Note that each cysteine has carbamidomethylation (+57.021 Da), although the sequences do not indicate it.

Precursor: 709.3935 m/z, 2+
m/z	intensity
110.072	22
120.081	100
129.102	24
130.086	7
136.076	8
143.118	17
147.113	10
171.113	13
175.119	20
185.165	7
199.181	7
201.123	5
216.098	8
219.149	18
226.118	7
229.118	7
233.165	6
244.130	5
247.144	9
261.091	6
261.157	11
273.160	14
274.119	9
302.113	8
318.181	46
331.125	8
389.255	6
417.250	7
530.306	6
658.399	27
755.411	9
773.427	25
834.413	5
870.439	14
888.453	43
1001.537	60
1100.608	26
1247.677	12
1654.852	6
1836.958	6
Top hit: GLFVIDDKQNLR, 99%
PTMs: none | Chemical formula: C63H104N18O19 | Precursor mass error: -0.0 ppm | Bonds covered: 8 of 11 | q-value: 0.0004 | Order taken from the database: G1-L2, Q9-L11
Labelled peaks: imm(F) at 120.081 | a2 at 143.118 | b2 at 171.113 | y1 at 175.119 | int ID-CO at 201.123 | int FV-CO at 219.149 | int ID at 229.118 | int DK at 244.130 | int FV at 247.144 | b3 at 318.181 | a4 at 389.255 | b4 at 417.250 | y4 at 530.306 | y5 at 658.399 | y6-H2O at 755.411 | y6 at 773.427 | y7-H2O at 870.439 | y7 at 888.453 | y8 at 1001.537 | y9 at 1100.608 | y10 at 1247.677

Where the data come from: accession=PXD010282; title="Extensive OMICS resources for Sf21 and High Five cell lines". The study covers Spodoptera frugiperda and Trichoplusia ni. Sample conditions: strain: Sf21; material: cells; extract: tryptic peptides, high pH reversed-phase prefractionated; method: MaxQuant Andromeda peak list, HCD FTMS. The protein sample was treated with trypsin for digestion. Charge deconvolution was applied to those fragments whose charge was readable.